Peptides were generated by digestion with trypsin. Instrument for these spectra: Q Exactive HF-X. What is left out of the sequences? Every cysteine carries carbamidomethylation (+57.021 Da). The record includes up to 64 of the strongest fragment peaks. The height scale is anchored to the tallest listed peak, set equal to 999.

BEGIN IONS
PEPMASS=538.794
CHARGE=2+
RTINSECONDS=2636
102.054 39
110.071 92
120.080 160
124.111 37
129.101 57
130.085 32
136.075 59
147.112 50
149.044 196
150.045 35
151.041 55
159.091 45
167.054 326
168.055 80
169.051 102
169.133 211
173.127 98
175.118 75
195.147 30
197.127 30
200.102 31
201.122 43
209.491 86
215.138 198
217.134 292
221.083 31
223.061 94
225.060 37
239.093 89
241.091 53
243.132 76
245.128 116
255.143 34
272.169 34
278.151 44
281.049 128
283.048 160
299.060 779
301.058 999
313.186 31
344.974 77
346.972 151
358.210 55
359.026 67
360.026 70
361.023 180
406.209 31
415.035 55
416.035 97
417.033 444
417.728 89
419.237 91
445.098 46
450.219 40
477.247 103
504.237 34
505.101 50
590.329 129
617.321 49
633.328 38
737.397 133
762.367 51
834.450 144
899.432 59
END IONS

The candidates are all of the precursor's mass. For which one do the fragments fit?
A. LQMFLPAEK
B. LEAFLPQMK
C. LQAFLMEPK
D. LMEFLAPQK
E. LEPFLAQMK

The answer is E. Matching the b and y ions to the spectrum gives 1 for A, 6 for B, 3 for C, 2 for D and 9 for E.

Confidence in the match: 0.99
Peak annotations: 215.138 [a2] | 120.080 [imm F] | 834.450 [y7] | 737.397 [y6] | 590.329 [y5] | 477.247 [y4] | 417.728 [y7^2+] | 243.132 [b2] | 129.101 [y1-18] | 147.112 [y1] | 278.151 [y2] | 102.054 [imm E] | 130.085 [y1-17] | 406.209 [y3]